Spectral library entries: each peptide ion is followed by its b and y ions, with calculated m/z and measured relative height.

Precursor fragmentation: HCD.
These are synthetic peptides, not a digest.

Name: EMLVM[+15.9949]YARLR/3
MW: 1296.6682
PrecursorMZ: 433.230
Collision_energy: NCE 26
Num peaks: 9
175.119 5 y_1
261.090 4 b_2
288.203 2 y_2
339.706 17 y_5^2
413.224 78 y_6^2
462.758 100 y_7^2
515.341 2 y_4
519.300 92 y_8^2
584.820 8 y_9^2

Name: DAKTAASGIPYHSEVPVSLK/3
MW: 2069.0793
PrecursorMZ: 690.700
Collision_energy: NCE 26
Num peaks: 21
147.113 29 y_1
260.197 14 y_2
315.166 14 b_3
347.229 14 y_3
416.214 29 b_4
487.251 14 b_5
498.280 36 y_9^2
543.350 29 y_5
558.288 14 b_6
606.804 21 b_12^2
628.338 86 y_11^2
702.342 14 b_8
756.906 36 y_14^2
764.376 21 b_15^2
792.425 36 y_15^2
815.426 36 b_9
827.944 57 y_16^2
858.493 43 y_8
862.436 14 b_17^2
878.467 100 y_17^2
1255.668 29 y_11

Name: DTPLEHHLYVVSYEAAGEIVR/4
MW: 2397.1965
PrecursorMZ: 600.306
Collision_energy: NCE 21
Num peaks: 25
175.119 6 y_1
274.187 8 y_2
287.171 3 y_5^2
322.690 15 y_6^2
358.208 11 y_7^2
387.271 15 y_3
516.314 15 y_4
561.939 11 b_14^3
573.336 100 y_5
585.618 22 b_15^3
603.301 8 b_10^2
609.297 6 b_16^3
628.304 4 b_17^3
644.373 42 y_6
652.835 11 b_11^2
696.351 24 b_12^2
715.410 24 y_7
728.378 2 y_13^2
777.883 19 b_13^2
842.404 79 b_14^2
877.923 60 b_15^2
913.441 4 b_16^2
941.952 3 b_17^2
1006.473 2 b_18^2
1304.663 2 b_11

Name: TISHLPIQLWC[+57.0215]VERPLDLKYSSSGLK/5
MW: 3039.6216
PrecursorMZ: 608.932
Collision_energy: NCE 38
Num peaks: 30
147.113 59 y_1
159.113 7 y_3^2
215.139 27 b_2
260.197 13 y_2
317.218 25 y_3
325.187 13 b_6^2
404.250 16 y_4
435.240 20 y_8^2
439.230 45 b_4
491.282 23 y_5
491.782 10 y_9^2
549.295 6 y_10^2
552.314 90 b_5
578.314 52 y_6
649.367 20 b_6
654.364 7 y_12^2
680.019 4 y_17^3
724.890 4 b_12^2
732.414 6 y_13^2
741.378 100 y_7
762.451 23 b_7
796.936 8 y_14^2
846.470 23 y_15^2
869.473 17 y_8
890.509 10 b_8
926.485 48 y_16^2
982.557 13 y_9
1019.525 16 y_17^2
1140.096 5 y_19^2
1307.721 7 y_12

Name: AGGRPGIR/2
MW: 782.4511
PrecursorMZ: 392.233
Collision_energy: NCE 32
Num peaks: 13
129.066 12 b_2
175.119 67 y_1
186.087 5 b_3
221.642 8 y_4^2
288.203 2 y_2
299.693 5 y_5^2
328.204 5 y_6^2
342.188 22 b_4
345.224 8 y_3
356.714 5 y_7^2
442.277 100 y_4
496.263 13 b_6
609.347 18 b_7

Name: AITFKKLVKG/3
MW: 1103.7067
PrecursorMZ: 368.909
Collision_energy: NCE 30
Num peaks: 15
185.128 19 b_2
204.134 42 y_2
272.694 1 y_5^2
286.176 3 b_3
303.203 11 y_3
336.742 13 y_6^2
401.763 4 b_7^2
410.276 25 y_7^2
416.287 11 y_4
460.800 100 y_8^2
517.342 16 y_9^2
544.382 26 y_5
672.477 38 y_6
819.545 6 y_7
920.593 2 y_8

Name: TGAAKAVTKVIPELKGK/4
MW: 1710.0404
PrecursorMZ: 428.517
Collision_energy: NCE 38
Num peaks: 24
147.113 34 y_1
159.076 58 b_2
204.134 59 y_2
223.160 17 y_4^2
230.114 27 b_3
301.151 9 b_4
332.229 63 y_3
336.208 45 y_6^2
414.751 1 b_9^2
429.246 8 b_5
445.313 48 y_4
464.285 8 b_10^2
500.283 14 b_6
520.827 2 b_11^2
556.856 2 y_10^2
574.356 24 y_5
599.351 23 b_7
641.908 2 y_12^2
671.409 100 y_6
700.399 7 b_8
784.493 13 y_7
828.494 3 b_9
883.561 7 y_8
1011.656 1 y_9

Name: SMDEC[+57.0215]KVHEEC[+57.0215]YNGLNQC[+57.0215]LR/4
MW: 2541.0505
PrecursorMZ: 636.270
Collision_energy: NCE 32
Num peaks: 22
175.119 15 y_1
219.080 10 b_2
288.203 10 y_2
288.650 3 y_4^2
334.107 8 b_3
345.671 4 y_5^2
448.234 26 y_3
463.149 4 b_4
469.178 2 b_11^3
576.292 26 y_4
580.553 7 b_14^3
623.247 5 b_10^2
690.335 100 y_5
703.263 18 b_11^2
752.292 3 b_18^3
784.794 8 b_12^2
803.419 7 y_6
841.816 3 b_13^2
850.343 3 b_7
860.441 7 y_7
870.327 30 b_14^2
987.402 3 b_8

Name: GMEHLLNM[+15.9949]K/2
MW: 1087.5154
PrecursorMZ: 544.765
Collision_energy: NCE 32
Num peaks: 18
147.113 69 y_1
189.069 79 b_2
294.148 40 y_2
318.112 9 b_3
386.213 100 y_6^2
398.195 10 b_7^2
408.191 61 y_3
450.734 33 y_7^2
455.171 80 b_4
516.254 19 y_8^2
521.275 74 y_4
568.255 95 b_5
634.359 84 y_5
681.339 58 b_6
771.418 58 y_6
795.382 51 b_7
900.461 27 y_7
942.417 13 b_8

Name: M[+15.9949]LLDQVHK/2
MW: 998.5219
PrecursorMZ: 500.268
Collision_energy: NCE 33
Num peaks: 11
147.113 65 y_1
261.127 32 b_2
284.172 53 y_2
370.208 8 y_6^2
374.211 25 b_3
383.240 10 y_3
489.238 5 b_4
511.299 13 y_4
626.326 56 y_5
739.410 100 y_6
852.494 23 y_7

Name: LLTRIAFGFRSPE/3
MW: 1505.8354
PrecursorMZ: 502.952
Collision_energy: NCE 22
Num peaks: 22
227.175 15 b_2
245.113 2 y_2
299.208 2 b_5^2
318.161 2 y_5^2
334.726 9 b_6^2
346.672 7 y_6^2
408.261 4 b_7^2
420.206 11 y_7^2
436.771 2 b_8^2
484.324 2 b_4
488.246 3 y_4
588.356 1 b_10^2
590.317 2 y_10^2
597.408 2 b_5
631.872 4 b_11^2
635.315 5 y_5
640.841 100 y_11^2
668.445 10 b_6
692.336 17 y_6
697.383 26 y_12^2
815.514 2 b_7
839.405 7 y_7

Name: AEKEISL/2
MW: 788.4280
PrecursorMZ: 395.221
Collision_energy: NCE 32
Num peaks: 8
132.102 100 y_1
201.087 25 b_2
219.134 78 y_2
329.182 18 b_3
571.309 26 b_5
589.356 47 y_5
658.341 10 b_6
718.398 12 y_6

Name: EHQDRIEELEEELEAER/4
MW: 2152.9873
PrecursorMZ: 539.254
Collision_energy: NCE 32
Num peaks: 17
175.119 30 y_1
267.109 17 b_2
304.162 13 y_2
309.166 7 y_5^2
375.199 63 y_3
504.241 100 y_4
519.236 52 b_8^2
575.778 30 b_9^2
617.325 43 y_5
640.299 47 b_10^2
704.821 45 b_11^2
746.368 8 y_6
769.342 18 b_12^2
908.422 8 b_7
1037.465 15 b_8
1150.549 10 b_9
1408.634 5 b_11

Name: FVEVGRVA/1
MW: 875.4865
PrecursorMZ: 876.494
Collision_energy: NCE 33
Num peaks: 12
189.123 5 y_2
247.144 54 b_2
345.224 5 y_3
376.187 100 b_3
402.246 13 y_4
475.255 17 b_4
501.314 100 y_5
532.277 6 b_5
630.357 7 y_6
688.378 88 b_6
729.425 4 y_7
787.446 24 b_7